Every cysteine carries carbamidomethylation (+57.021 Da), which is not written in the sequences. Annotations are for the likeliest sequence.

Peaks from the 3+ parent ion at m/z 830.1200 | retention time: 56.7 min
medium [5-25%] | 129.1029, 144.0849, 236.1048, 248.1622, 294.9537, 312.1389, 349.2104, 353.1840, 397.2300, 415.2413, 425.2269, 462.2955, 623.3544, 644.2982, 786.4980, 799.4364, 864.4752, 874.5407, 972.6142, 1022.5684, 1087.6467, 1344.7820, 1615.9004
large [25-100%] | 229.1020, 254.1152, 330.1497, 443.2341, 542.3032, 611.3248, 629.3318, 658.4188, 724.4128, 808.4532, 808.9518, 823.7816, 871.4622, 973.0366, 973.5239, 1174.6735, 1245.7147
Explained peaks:
248.1622	y2+
349.2104	y3+
462.2955	y4+
658.4188	y6+
972.6142	y9+
1087.6467	y10+
1174.6735	y11+
1245.7147	y12+
623.3544	y12++
1344.7820	y13+
1615.9004	y16+
808.4532	y16++
973.0366	y19++
1022.5684	y20++
129.1029	y1-H2O+
808.9518	y16++ iso1
Possible peptides:
* [Acetyl]-MGTLVSLEPSSVASDVSKPVLTTK (prob. 99%)
Mods: acetylation on the N-terminus
Elemental formula: C108H186N26O38S
Matched intensity: 38%
Bond coverage: 12 of 23
Species: Homo sapiens
Observed mass: 2487.338 Da

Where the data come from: The sample comes from Homo sapiens. Proteolytic enzyme: trypsin. Fragmentation was done with HCD.